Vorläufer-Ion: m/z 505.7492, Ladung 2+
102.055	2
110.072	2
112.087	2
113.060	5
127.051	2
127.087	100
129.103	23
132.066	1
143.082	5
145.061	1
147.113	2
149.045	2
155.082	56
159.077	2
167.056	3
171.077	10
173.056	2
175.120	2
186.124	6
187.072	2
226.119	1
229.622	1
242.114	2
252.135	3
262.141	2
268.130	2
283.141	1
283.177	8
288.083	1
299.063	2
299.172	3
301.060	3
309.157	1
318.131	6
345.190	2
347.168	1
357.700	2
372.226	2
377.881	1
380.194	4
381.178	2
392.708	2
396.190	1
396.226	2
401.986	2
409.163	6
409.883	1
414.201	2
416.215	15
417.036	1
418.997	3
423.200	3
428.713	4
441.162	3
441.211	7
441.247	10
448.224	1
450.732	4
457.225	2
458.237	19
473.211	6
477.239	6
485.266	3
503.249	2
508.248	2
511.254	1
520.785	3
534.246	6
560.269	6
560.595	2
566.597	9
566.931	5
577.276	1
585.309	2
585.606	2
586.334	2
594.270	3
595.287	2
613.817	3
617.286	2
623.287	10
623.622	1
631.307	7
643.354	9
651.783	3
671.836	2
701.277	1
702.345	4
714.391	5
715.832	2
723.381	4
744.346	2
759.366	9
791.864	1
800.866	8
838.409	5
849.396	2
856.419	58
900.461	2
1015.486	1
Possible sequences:
* GPPGAAGSPGKD	99%
Modifications: none
Chemical formula: C42H67N13O16
Share of listed intensity explained: 55%
Backbone bonds with an ion: 9 of 11
Measured neutral mass: 1009.484 Da
Termini: one end was not made by the enzyme
Order not fixed by the main ion series: P9-G10, K11-D12
Identified fragments: GS-H2O internal 127.051, a2 127.087, AA internal 143.082, GS internal 145.061, b2 155.082, GK internal 186.124, PGA internal 226.119, GSP internal 242.114, b3 252.135, y2 262.141, PGK internal 283.177, b4 309.157, b5 380.194, y4 416.215, y10 2+ 428.713, PGAAGS internal 441.211, y11 2+ 477.239, y5 503.249, b7 508.248, y6 560.269, b8-H2O 577.276, b8 595.287, y7 631.307, y8 702.345, y9 759.366, y10-H2O 838.409, y10 856.419

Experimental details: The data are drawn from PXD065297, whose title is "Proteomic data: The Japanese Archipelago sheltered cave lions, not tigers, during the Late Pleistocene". Sample conditions: organism: Panthera tigris; material: bone; setting: modern museum specimen; extract: ammonium bicarbonate extraction, trypsin digestion. The proteins underwent trypsin digestion. Acquisition details: instrument Orbitrap Exploris 480, fragmentation HCD.